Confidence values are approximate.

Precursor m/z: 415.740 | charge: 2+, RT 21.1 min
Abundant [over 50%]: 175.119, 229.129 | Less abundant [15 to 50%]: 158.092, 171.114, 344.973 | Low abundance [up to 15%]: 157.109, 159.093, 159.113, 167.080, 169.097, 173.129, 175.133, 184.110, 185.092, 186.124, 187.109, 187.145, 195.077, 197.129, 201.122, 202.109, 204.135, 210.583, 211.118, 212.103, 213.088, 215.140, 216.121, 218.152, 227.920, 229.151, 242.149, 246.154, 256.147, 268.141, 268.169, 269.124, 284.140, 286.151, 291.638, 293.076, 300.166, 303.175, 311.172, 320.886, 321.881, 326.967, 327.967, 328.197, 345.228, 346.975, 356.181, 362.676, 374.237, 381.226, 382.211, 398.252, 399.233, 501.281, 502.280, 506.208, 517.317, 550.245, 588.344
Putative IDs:
#1 ELATLQR [60%]
Matched peaks: y1-H2O (157.109), y1-NH3 (158.092), y1 (175.119), a2 (215.140), y2-NH3 (286.151), y2 (303.175), y3-H2O (398.252), y3-NH3 (399.233), y4 (517.317), y5 (588.344)

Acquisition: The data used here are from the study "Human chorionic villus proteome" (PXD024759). Derived from Homo sapiens. Sample conditions: material: chorionic villus. Proteins were digested with trypsin. Instrument = Q Exactive.